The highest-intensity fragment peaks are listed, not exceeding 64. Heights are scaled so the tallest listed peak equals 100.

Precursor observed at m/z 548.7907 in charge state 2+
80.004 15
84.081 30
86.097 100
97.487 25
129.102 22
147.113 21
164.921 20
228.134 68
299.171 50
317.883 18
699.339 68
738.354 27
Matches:
  LNAVHTANEK, probable, 90%
Monoisotopic mass: 1095.5673 Da
Error: -0.4 ppm
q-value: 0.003
Species: Saccharomyces cerevisiae
Residues the ladder does not order: L1-N2, H5-E9
Ion assignments:
84.08  imm. K-NH3
86.10  imm. L/I
129.10  y1-H2O
147.11  y1
228.13  b2
299.17  b3
699.34  y6

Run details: The origin of the sample is Saccharomyces cerevisiae. The sample: material: whole cell lysate, affinity pulldown eluate; medium: YPD; time: mid-exponential phase. Digest: trypsin. Data acquired on Q Exactive.